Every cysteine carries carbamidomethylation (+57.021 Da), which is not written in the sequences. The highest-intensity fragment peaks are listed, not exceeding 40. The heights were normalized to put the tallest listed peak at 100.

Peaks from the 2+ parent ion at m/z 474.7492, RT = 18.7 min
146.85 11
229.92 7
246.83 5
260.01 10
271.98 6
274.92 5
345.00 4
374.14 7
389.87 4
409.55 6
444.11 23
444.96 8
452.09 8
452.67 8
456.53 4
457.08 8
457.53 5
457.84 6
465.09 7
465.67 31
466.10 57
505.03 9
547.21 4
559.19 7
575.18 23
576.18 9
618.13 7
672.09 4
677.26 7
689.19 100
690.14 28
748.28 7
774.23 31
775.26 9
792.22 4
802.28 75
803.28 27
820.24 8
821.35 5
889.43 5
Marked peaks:
  689.19 b6
  802.28 b7
  466.10 parent-H2O++
  690.14 b6 isotope
  803.28 b7 isotope
  575.18 b5
  444.11 b4
  146.85 y1
  260.01 y2
  505.03 y4
  576.18 y5
  444.96 b4 isotope
  559.19 y5-NH3
  677.26 y6
  374.14 y3
  271.98 b2
  792.22 y7
  547.21 a5
  672.09 b6-NH3
Matches:
  RDTAMNIK - very high, 99%
Elemental formula: C38H69N13O13S
Mass error: -2.1 ppm
Cleavages seen: 7 of 7
Precursor neutral mass: 947.484 Da

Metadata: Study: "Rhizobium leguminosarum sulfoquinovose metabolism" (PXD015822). The specimen is from Rhizobium cf. leguminosarum. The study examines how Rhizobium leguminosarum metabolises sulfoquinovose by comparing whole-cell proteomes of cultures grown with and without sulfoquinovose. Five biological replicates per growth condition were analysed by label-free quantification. Sample details: material: whole cell lysate; treatment: sulfoquinovose. Proteolytic enzyme: trypsin. Setup: LTQ Orbitrap Elite, CID. The fragment scans are low resolution (about ±0.5 m/z).